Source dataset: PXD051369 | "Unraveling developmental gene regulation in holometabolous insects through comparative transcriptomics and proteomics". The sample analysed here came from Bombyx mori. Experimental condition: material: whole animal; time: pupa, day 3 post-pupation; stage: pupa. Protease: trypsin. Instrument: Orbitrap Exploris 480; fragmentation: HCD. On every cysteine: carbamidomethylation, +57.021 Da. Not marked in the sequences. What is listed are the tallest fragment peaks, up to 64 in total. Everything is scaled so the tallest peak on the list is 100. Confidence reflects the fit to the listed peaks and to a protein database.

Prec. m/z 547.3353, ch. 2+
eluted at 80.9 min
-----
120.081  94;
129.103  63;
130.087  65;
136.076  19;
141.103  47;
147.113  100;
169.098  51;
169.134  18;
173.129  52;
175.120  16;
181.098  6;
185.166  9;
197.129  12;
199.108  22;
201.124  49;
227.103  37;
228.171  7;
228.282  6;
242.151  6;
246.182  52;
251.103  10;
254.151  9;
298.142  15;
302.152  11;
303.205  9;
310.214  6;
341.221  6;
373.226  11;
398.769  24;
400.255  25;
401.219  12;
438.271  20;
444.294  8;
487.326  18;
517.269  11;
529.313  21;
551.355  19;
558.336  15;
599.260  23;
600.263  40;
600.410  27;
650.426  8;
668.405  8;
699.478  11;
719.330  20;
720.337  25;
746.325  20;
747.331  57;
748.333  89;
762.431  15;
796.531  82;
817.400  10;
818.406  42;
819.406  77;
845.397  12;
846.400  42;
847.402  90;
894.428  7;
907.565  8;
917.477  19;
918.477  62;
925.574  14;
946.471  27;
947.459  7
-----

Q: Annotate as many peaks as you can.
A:
ion	m/z
y(1) +K	147.113
y(2) +V	246.182
y(5) +GAI	487.326
y(6) +L	600.410
y(7) +V	699.478
y(8) +P	796.531
y(8)^2	398.769
y(9) +E	925.574
b(2) +AP	169.098
b(3) +E	298.142
y(1)-18	129.103
y(1)-17	130.087
y(2)-18	228.171
y(9)-18	907.565
a(2)	141.103
internal LGA	242.151
internal PVL	310.214
internal VLGA	341.221
internal PVLGA	438.271
internal PVLGAI	551.355

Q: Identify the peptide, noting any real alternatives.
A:
1. APEPVLGAIVK - 99%

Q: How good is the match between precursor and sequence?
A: The theoretical value, m/z 547.3344, yields a relative error of +1.6 ppm.

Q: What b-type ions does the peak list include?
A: b2 and b3.

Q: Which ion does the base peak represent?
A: The peak at m/z 147.113 is the ion y(1), which here means the last residue (K), charge 1+.

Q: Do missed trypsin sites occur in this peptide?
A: No missed sites.